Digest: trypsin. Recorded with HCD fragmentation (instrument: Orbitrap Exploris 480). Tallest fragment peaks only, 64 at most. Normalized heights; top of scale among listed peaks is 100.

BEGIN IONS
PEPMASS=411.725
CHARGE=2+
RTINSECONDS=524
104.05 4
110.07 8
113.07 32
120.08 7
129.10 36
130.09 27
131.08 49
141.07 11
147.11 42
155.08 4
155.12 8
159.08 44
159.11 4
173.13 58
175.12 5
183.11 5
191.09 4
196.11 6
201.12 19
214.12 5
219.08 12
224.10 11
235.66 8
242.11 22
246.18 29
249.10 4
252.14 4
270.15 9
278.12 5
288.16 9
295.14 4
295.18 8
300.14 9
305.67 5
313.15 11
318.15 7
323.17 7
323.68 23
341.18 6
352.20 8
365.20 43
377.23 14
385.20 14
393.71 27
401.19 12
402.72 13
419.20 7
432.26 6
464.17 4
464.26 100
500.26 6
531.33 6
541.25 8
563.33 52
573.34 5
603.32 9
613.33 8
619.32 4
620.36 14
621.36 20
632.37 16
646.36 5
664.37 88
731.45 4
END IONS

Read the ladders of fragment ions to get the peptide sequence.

From precursor m/z 411.725 and charge 2+, the neutral mass comes to 821.435 Da.

y series, C-terminal residue first, counted from water plus a proton (19.018):
y1 147.11: +128.09 = K
y2 246.18: +99.07 = V
y3 377.23: +131.05 = M
y4 464.26: +87.03 = S
y5 563.33: +99.07 = V
y6 664.37: +101.04 = T
Difference between MH+ and the last y ion: 158.07 = a gap that could be A + S, or G + T

Result: [158.07 Da]TVSMVK, incomplete where a mass is shown.

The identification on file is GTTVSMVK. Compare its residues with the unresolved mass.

Gap 158.07 -> GT (158.069)
The whole peptide comes to 821.432 Da, against 821.435 measured.

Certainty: 99%
Fragment matches: {"147.11": "y1 +K", "246.18": "y2 +V", "377.23": "y3 +M", "464.26": "y4 +S", "563.33": "y5 +V", "664.37": "y6 +T", "159.08": "b2 +GT", "129.10": "y1-H2O", "130.09": "y1-NH3", "646.36": "y6-H2O", "323.68": "y6-H2O^2", "141.07": "b2-H2O", "242.11": "b3-H2O", "341.18": "b4-H2O", "131.08": "a2", "402.72": "p-H2O^2", "173.13": "internal TV-CO", "183.11": "internal TV-H2O", "191.09": "internal SM-CO", "201.12": "internal TV", "219.08": "internal SM", "270.15": "internal TVS-H2O", "288.16": "internal TVS", "300.14": "internal VSM-H2O", "318.15": "internal VSM", "419.20": "internal TVSM", "104.05": "immonium M"}